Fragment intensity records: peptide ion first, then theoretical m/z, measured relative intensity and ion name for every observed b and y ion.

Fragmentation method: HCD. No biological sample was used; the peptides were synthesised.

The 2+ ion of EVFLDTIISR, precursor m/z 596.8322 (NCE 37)
175.119 | 17 (y1)
229.118 | 37 (b2)
262.151 | 12 (y2)
375.235 | 18 (y3)
376.187 | 12 (b3)
488.319 | 14 (y4)
589.367 | 68 (y5)
704.394 | 100 (y6)
817.478 | 62 (y7)
964.546 | 74 (y8)
1063.615 | 2 (y9)

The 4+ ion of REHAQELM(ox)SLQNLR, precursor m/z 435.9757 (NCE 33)
175.119 | 16 (y1)
212.109 | 3 (b3²⁺)
247.627 | 1 (b4²⁺)
286.151 | 3 (b2)
288.203 | 7 (y2)
311.656 | 21 (b5²⁺)
337.827 | 2 (b8³⁺)
366.838 | 1 (b9³⁺)
376.178 | 100 (b6²⁺)
402.246 | 28 (y3)
423.210 | 12 (b3)
432.720 | 67 (b7²⁺)
494.247 | 11 (b4)
506.237 | 34 (b8²⁺)
530.305 | 98 (y4)
549.753 | 7 (b9²⁺)
622.306 | 10 (b5)
643.389 | 5 (y5)
730.421 | 7 (y6)
751.348 | 23 (b6)
864.432 | 10 (b7)

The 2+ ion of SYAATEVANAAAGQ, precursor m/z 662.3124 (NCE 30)
147.076 | 100 (y1)
204.098 | 72 (y2)
251.103 | 24 (b2)
275.135 | 34 (y3)
322.140 | 31 (b3)
346.172 | 12 (y4)
393.177 | 11 (b4)
417.209 | 9 (y5)
494.225 | 3 (b5)
531.252 | 9 (y6)
602.289 | 10 (y7)
623.267 | 9 (b6)
701.358 | 4 (y8)
722.336 | 8 (b7)
793.373 | 5 (b8)

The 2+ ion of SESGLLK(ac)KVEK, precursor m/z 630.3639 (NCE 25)
147.113 | 16 (y1)
217.082 | 24 (b2)
276.155 | 8 (y2)
304.114 | 4 (b3)
361.135 | 3 (b4)
375.224 | 4 (y3)
450.300 | 2 (y7²⁺)
474.219 | 9 (b5)
478.811 | 9 (y8²⁺)
503.319 | 13 (y4)
522.327 | 100 (y9²⁺)
586.848 | 9 (y10²⁺)
587.304 | 3 (b6)
673.424 | 24 (y5)
757.409 | 2 (b7)
786.508 | 36 (y6)
899.592 | 7 (y7)
956.614 | 13 (y8)
984.572 | 11 (b9)
1043.646 | 34 (y9)
1113.615 | 21 (b10)

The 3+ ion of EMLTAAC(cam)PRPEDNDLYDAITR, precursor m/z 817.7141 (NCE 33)
175.119 | 47 (y1)
261.090 | 72 (b2)
374.174 | 8 (b3)
460.288 | 100 (y4)
575.315 | 21 (y5)
738.378 | 19 (y6)
837.908 | 54 (y14²⁺)
851.462 | 32 (y7)
917.923 | 44 (y15²⁺)
953.442 | 97 (y16²⁺)
966.489 | 10 (y8)
988.960 | 74 (y17²⁺)
1039.484 | 99 (y18²⁺)
1080.532 | 31 (y9)
1096.026 | 47 (y19²⁺)
1421.654 | 21 (y12)

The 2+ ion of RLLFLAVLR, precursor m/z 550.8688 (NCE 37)
175.119 | 100 (y1)
458.309 | 9 (y4)
530.345 | 12 (b4)
571.393 | 10 (y5)
643.429 | 14 (b5)
714.466 | 39 (b6)
718.461 | 17 (y6)
813.535 | 34 (b7)
831.545 | 40 (y7)
926.619 | 13 (b8)
944.629 | 31 (y8)

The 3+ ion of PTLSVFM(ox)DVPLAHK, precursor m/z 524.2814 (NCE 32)
147.113 | 3 (y1)
199.108 | 7 (b2)
283.176 | 13 (y5²⁺)
284.172 | 16 (y2)
312.192 | 5 (b3)
332.711 | 2 (y6²⁺)
355.209 | 12 (y3)
399.224 | 9 (b4)
463.742 | 2 (y8²⁺)
468.293 | 6 (y4)
498.292 | 14 (b5)
537.276 | 4 (y9²⁺)
565.346 | 100 (y5)
630.326 | 2 (y11²⁺)
645.361 | 19 (b6)
664.414 | 7 (y6)
686.868 | 1 (y12²⁺)
779.441 | 14 (y7)
792.396 | 2 (b7)
907.423 | 24 (b8)
926.476 | 5 (y8)
1073.545 | 3 (y9)

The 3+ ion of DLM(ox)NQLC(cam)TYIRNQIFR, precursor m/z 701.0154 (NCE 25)
175.119 | 1 (y1)
229.118 | 8 (b2)
376.154 | 15 (b3)
417.241 | 1 (y6²⁺)
473.783 | 3 (y7²⁺)
490.197 | 1 (b4)
555.314 | 6 (y8²⁺)
605.838 | 7 (y9²⁺)
618.255 | 8 (b5)
685.854 | 44 (y10²⁺)
731.339 | 4 (b6)
742.396 | 63 (y11²⁺)
806.425 | 30 (y12²⁺)
863.446 | 100 (y13²⁺)
936.964 | 45 (y14²⁺)

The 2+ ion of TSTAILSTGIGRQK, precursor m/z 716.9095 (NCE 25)
147.113 | 4 (y1)
361.172 | 43 (b4)
474.256 | 42 (b5)
480.285 | 4 (y9²⁺)
488.294 | 26 (y4)
536.827 | 12 (y10²⁺)
572.346 | 7 (y11²⁺)
587.340 | 7 (b6)
622.870 | 40 (y12²⁺)
658.399 | 38 (y6)
759.447 | 23 (y7)
832.441 | 39 (b9)
846.479 | 100 (y8)
959.563 | 100 (y9)
1072.647 | 30 (y10)
1143.684 | 5 (y11)

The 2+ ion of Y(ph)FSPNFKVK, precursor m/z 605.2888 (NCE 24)
147.113 | 18 (y1)
246.181 | 12 (y2)
366.724 | 4 (y6²⁺)
374.276 | 13 (y3)
391.105 | 46 (b2)
410.240 | 30 (y7²⁺)
478.137 | 32 (b3)
483.774 | 11 (y8²⁺)
521.345 | 7 (y4)
635.388 | 8 (y5)
689.233 | 3 (b5)
732.440 | 100 (y6)
819.472 | 100 (y7)
836.302 | 12 (b6)
964.396 | 6 (b7)
966.541 | 3 (y8)
1063.465 | 22 (b8)

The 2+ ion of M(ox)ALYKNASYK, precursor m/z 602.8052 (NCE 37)
147.113 | 67 (y1)
219.080 | 100 (b2)
310.176 | 41 (y2)
332.164 | 77 (b3)
355.695 | 4 (y6²⁺)
397.208 | 28 (y3)
404.705 | 1 (b7²⁺)
437.227 | 13 (y7²⁺)
448.221 | 1 (b8²⁺)
468.245 | 25 (y4)
493.769 | 14 (y8²⁺)
495.227 | 5 (b4)
582.288 | 54 (y5)
710.383 | 45 (y6)
737.365 | 3 (b6)
808.402 | 3 (b7)
873.446 | 57 (y7)
895.434 | 3 (b8)
986.531 | 25 (y8)
1057.568 | 7 (y9)

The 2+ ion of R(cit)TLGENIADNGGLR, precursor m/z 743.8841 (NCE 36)
175.119 | 13 (y1)
259.140 | 8 (b2)
288.203 | 3 (y2)
345.224 | 4 (y3)
372.224 | 3 (b3)
402.246 | 16 (y4)
516.289 | 64 (y5)
631.316 | 29 (y6)
702.353 | 100 (y7)
815.437 | 30 (y8)
929.480 | 49 (y9)
1058.522 | 18 (y10)
1115.544 | 72 (y11)
1228.628 | 27 (y12)
1329.676 | 7 (y13)

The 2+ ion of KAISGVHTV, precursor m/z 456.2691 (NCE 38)
110.071 | 100 (Imm-H)
118.086 | 11 (y1)
200.139 | 11 (b2)
219.134 | 20 (y2)
313.223 | 6 (b3)
347.206 | 7 (b7²⁺)
356.193 | 52 (y3)
397.730 | 2 (b8²⁺)
400.255 | 7 (b4)
455.261 | 2 (y4)
457.277 | 3 (b5)
512.283 | 6 (y5)
556.345 | 24 (b6)
599.315 | 20 (y6)
693.404 | 5 (b7)
712.399 | 14 (y7)
783.436 | 15 (y8)

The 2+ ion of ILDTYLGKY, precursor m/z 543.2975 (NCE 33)
182.081 | 18 (y1)
227.175 | 34 (b2)
310.176 | 21 (y2)
342.202 | 12 (b3)
367.198 | 34 (y3)
480.282 | 22 (y4)
606.313 | 7 (b5)
643.345 | 16 (y5)
744.393 | 18 (y6)
859.420 | 100 (y7)
972.504 | 40 (y8)